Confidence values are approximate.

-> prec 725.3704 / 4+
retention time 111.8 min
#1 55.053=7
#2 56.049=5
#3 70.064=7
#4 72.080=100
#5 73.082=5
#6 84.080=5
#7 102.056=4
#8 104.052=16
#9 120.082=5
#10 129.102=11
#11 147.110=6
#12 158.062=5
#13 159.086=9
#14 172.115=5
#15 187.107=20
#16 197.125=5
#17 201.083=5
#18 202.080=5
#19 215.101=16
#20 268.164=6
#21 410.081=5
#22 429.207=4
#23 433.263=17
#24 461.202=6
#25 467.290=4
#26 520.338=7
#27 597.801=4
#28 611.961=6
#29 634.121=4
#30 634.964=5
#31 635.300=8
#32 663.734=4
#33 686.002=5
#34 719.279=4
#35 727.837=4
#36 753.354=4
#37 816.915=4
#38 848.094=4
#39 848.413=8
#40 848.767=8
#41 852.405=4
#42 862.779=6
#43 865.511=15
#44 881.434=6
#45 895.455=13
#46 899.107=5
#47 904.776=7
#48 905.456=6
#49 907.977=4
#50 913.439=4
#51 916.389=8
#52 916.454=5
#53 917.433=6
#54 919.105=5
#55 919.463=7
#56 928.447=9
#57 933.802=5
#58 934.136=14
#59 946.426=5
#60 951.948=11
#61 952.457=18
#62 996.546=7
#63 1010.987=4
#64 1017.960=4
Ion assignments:
* 147.11 = y1
* 520.34 = y4
* 865.51 = y7
* 433.26 = y7^2+
* 996.55 = y8
* 816.92 = y13^2+
* 881.43 = y14^2+
* 952.46 = y16^2+
* 895.46 = y23^3+
* 933.80 = y24^3+
* 215.10 = b2
* 916.45 = b16^2+
* 951.95 = b17^2+
* 129.10 = y1-H2O
* 187.11 = a2
* 197.13 = int. PV
* 268.16 = int. PVA
* 70.06 = immonium P
* 72.08 = immonium V
* 84.08 = immonium K-NH3
* 102.06 = immonium E
* 104.05 = immonium M
* 120.08 = immonium F
* 73.08 = immonium V M+1
* 934.14 = y24^3+ M+1
Peptide: VDVDELKPVAAEWEVEAMPTFLFLK plus a sodium ion in place of a proton (+21.982 Da), site not determined
Probability: 0.40
Alternatives: anything else (prob. 0.60)
Measured neutral mass: 2897.452 Da

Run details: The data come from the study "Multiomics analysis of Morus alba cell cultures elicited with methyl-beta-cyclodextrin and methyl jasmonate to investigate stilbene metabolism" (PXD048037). The sample was sourced from Morus alba. Conditions of this sample: material: suspension culture cells; extract: total protein, phenol extraction, tryptic digest; time: 24 h. The proteins underwent trypsin digestion. These are CID spectra acquired on 6550 iFunnel Q-TOF LC/MS.